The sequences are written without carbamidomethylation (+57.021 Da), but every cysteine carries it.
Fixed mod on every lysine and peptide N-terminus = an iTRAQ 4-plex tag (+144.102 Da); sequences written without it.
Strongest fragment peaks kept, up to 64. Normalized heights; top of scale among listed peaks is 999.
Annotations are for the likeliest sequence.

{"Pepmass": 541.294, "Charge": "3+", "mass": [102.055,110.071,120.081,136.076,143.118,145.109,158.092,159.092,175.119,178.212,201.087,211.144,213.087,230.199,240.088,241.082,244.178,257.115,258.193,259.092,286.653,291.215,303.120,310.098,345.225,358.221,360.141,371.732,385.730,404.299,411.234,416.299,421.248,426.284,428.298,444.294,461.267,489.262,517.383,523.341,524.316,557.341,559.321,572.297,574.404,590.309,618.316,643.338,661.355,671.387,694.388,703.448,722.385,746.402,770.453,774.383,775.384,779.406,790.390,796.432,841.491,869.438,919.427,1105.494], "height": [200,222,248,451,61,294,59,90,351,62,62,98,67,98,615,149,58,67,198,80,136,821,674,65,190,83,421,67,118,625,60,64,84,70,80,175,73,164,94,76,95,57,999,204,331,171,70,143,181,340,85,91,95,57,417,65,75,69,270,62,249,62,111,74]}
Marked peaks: 291.215: y1 +K | 404.299: y2 +L | 517.383: y3 +L | 574.404: y4 +G | 703.448: y5 +E | 244.178: b1 +V | 358.221: b2 +N | 489.262: b3 +M | 590.309: b4 +T | 790.390: b6 +AE | 919.427: b7 +E | 1105.494: b9 +EG | 572.297: b4-H2O | 643.338: b5-H2O | 461.267: a3 | 102.055: Imm-E | 145.109: tag ion
Candidate sequences: {"VNMTAEEEGLLK": "high, 99%"}
Calculated mass: 1620.8636 Da; Intensity explained: 32%; Cleavages seen: 10 of 11; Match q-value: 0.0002; Source protein: L-lactate dehydrogenase C chain (Ldhc, P00342); Residues: 306-317; Taxon: Mus musculus

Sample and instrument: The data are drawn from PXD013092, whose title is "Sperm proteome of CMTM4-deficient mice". The material is from Mus musculus. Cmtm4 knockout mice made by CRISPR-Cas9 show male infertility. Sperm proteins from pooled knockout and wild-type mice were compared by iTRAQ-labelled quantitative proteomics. Sample conditions: material: sperm; itraq mix: Cmtm4 knockout and wild type. The proteins had been digested by trypsin. Which instrument? Q Exactive.